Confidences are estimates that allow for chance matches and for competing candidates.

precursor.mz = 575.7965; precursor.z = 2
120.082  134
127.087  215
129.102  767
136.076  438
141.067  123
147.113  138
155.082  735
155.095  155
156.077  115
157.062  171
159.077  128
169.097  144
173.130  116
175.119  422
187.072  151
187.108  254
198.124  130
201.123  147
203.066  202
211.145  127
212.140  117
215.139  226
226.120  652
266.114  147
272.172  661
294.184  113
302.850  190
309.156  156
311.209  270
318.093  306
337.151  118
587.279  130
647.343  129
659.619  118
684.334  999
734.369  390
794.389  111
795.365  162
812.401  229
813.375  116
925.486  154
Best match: GPALQPGEEPR (99%)
Formula: C49H79N15O17
Calculated mass: 1149.5778 Da
Precursor mass error: +0.5 ppm
Matched intensity: 49%
Bond coverage: 7 of 10
Order taken from the database: G1-P2, G7-E9
Ions assigned: 684.334 y6; 155.082 b2; 272.172 y2; 226.120 b3; 175.119 y1; 812.401 y7; 127.087 a2; 795.365 y7-17; 925.486 y8; 187.072 internal GE; 169.097 internal PA; 198.124 a3; 587.279 y5; 159.077 internal GE-28; 794.389 y7-18

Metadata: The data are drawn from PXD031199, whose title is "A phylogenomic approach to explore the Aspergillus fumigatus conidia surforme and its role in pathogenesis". Experimental condition: material: conidial surface peptides (trypsin shaving); medium: potato dextrose agar. Digestion protease: trypsin. Instrument used: Q Exactive HF.